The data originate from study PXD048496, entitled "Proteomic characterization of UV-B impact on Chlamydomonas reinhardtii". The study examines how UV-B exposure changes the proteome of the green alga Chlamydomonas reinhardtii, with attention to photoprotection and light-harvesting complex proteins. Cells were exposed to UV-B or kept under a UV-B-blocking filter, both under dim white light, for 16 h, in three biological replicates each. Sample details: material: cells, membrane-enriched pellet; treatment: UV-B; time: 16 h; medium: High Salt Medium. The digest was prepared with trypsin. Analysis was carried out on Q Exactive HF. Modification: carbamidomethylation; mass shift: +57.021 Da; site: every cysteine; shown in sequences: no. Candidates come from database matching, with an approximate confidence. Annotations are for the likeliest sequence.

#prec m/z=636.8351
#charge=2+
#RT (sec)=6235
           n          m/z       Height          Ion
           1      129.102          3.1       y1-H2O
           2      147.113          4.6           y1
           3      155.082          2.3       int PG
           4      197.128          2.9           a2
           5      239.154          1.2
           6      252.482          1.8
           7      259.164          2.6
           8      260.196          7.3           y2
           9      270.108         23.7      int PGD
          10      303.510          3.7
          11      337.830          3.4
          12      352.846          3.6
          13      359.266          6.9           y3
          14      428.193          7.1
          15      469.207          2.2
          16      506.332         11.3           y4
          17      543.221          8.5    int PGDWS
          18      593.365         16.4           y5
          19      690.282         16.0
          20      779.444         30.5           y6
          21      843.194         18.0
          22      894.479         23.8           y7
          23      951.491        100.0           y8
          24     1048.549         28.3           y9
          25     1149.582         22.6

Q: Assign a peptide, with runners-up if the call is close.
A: (-17.03)-QLPGDWSFVLK
Match confidence: 99%

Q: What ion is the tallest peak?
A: For m/z 951.491, the assignment is y8: the last 8 residues (GDWSFVLK), charge 1+.

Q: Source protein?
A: Aspartate aminotransferase (CHLRE_09g387726v5, A8J129), residues 364 to 374.

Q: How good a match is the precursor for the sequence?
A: The mass error is +0.5 ppm, as the calculated m/z is 636.8348.